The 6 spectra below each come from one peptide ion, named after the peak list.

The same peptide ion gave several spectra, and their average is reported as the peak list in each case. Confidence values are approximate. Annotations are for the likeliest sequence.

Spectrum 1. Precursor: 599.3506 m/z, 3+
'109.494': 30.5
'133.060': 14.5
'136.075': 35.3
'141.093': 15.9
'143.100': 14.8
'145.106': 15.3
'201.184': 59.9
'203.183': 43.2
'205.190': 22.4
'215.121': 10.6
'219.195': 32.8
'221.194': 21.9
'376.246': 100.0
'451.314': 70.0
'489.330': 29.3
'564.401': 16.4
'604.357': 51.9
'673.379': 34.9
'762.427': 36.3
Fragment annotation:
451.314	y(1) +K(+304.21)
564.401	y(2) +L
376.246	b(1) +(+304.21)-A
489.330	b(2) +L
604.357	b(3) +D
762.427	b(5) +SA
673.379	b(4)-H2O
Top hit: (+304.21)-ALDSALDQNLK(+304.21)
Match confidence: almost certain
Other candidates: nothing close
Source protein: ATP-dependent Clp protease ATP-binding subunit CLPT2, chloroplastic (CLPT2, Q8GW78)

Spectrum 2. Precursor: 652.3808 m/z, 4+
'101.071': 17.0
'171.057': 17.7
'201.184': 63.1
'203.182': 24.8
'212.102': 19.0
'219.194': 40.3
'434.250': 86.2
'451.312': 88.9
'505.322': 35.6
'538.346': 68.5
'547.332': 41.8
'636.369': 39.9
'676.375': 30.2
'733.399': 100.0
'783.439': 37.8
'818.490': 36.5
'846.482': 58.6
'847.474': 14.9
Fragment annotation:
451.312	y(1) +K(+304.21)
538.346	y(2) +S
434.250	b(1) +(+304.21)-E
547.332	b(2) +I
676.375	b(3) +E
733.399	b(4) +G
846.482	b(5) +L
818.490	a(5)
101.071	Imm-Q
847.474	b(5) isotope
Top hit: (+304.21)-EIEGLPPSALGLFAQAAVSK(+304.21)
Match confidence: highly likely
Other candidates: nothing close

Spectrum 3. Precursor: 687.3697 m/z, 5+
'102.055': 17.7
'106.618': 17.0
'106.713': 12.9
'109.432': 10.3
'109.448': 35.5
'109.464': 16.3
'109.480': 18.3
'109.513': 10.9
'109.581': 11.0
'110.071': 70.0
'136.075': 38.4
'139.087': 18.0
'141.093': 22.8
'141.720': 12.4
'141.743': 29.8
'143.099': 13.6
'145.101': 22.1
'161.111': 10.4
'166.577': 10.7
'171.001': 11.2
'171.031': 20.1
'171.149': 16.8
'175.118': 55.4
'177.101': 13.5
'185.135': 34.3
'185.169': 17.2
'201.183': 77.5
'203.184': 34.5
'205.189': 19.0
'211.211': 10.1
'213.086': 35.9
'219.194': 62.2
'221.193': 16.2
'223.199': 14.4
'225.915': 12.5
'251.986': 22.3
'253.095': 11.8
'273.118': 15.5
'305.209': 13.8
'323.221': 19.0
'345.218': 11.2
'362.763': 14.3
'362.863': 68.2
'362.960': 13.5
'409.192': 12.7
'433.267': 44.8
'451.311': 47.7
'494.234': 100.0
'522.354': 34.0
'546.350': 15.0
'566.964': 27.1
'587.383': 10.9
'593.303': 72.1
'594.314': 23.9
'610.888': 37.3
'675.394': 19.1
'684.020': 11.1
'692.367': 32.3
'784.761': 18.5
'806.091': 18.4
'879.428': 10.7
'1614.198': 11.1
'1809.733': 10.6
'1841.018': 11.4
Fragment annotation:
175.118	y(1) +R
494.234	y(4) +GFD
593.303	y(5) +V
692.367	y(6) +V
433.267	b(1) +(+304.21)-Q
546.350	b(2) +I
675.394	b(3) +E
610.888	b(5)++ +LK(+304.21)
273.118	y(2)-NH3
587.383	int. K(+304.21)PG
102.055	Imm-E
110.071	Imm-H
305.209	tag ion
594.314	y(5) isotope
Top hit: (+304.21)-QIELK(+304.21)PGFLM(+15.99)EHDHDVGAVVVGFDR
Match confidence: highly likely
Other candidates: nothing close

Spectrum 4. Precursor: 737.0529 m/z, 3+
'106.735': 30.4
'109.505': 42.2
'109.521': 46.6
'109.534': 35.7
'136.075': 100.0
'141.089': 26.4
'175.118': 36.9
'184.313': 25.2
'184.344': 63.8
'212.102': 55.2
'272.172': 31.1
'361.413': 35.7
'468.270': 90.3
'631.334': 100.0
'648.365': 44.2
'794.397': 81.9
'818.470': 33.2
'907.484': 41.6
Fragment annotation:
175.118	y(1) +R
648.365	y(6)
818.470	y(8) +AV
468.270	b(1) +(+304.21)-Y
631.334	b(2) +Y
794.397	b(3) +Y
907.484	b(4) +L
212.102	int. PN
136.075	Imm-Y
Top hit: (+304.21)-YYYLPNASDAVISATTR
Match confidence: highly likely
Other candidates: nothing close
Source protein: Magnesium-chelatase subunit ChlD, chloroplastic (CHLD, Q9SJE1)

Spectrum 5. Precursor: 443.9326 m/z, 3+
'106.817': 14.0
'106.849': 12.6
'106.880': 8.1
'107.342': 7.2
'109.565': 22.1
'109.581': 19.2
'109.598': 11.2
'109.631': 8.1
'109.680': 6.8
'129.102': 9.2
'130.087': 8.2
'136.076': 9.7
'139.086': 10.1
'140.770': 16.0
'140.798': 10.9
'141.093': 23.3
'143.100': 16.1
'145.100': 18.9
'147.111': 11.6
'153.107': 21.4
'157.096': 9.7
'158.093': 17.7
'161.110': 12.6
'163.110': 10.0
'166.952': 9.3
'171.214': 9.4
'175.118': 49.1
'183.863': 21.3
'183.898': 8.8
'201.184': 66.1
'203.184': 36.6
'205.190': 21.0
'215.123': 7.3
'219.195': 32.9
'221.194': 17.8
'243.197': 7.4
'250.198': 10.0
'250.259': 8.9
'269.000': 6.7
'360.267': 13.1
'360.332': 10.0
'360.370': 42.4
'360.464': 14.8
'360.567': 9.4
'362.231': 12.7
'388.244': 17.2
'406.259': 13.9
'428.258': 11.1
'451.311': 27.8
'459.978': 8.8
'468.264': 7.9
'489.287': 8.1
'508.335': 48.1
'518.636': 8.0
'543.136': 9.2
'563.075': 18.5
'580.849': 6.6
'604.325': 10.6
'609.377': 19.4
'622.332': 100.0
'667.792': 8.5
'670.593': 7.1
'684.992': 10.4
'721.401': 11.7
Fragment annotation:
451.311	y(1) +K(+304.21)
508.335	y(2) +G
609.377	y(3) +T
406.259	b(1) +(+304.21)-T
622.332	b(3) +TD
721.401	b(4) +V
489.287	b(2)-H2O
604.325	b(3)-H2O
Top hit: (+304.21)-TTDVTGK(+304.21)
Match confidence: almost certain
Other candidates: nothing close
Source protein: Elongation factor Tu, chloroplastic (TUFA, P17745)

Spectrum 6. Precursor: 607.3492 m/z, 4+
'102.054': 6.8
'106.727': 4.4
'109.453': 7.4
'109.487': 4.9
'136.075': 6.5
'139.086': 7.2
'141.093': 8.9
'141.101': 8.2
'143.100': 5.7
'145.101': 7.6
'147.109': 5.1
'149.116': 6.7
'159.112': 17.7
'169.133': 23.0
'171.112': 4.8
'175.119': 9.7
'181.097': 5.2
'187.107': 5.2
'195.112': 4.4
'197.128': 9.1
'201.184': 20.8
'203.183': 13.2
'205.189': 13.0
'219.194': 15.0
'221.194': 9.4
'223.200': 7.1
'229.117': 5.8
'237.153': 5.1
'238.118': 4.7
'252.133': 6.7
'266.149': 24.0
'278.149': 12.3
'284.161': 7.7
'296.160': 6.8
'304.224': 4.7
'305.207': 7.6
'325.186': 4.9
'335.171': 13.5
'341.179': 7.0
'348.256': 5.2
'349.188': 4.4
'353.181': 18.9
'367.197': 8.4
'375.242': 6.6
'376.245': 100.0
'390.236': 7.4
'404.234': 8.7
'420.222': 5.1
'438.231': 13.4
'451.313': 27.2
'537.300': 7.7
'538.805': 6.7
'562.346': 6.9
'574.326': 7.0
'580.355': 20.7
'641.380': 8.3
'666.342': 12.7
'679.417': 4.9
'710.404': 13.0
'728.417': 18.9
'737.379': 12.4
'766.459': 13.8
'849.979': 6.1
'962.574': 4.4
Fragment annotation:
451.313	y(1) +K(+304.21)
580.355	y(2) +E
679.417	y(3) +V
766.459	y(4) +S
962.574	y(6) +PV
849.979	y(14)++
376.245	b(1) +(+304.21)-A
641.380	b(4) +PPA
728.417	b(5) +S
562.346	y(2)-H2O
710.404	b(5)-H2O
348.256	a(1)
266.149	int. PPA
278.149	int. PPT-H2O
284.161	int. PVS
296.160	int. PPT
341.179	int. PTAA
353.181	int. PPAS
367.197	int. PPTA
438.231	int. PPTAA
537.300	int. PPTAAV
102.054	Imm-E
305.207	tag ion
Top hit: (+304.21)-APPASPPTAAVEAPVSVEK(+304.21)
Match confidence: highly likely
Other candidates: nothing close
Source protein: Dihydrolipoyllysine-residue acetyltransferase component 5 of pyruvate dehydrogenase complex, chloroplastic (EMB3003, Q9C8P0)

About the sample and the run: This one is from Arabidopsis thaliana. Acquired with HCD fragmentation.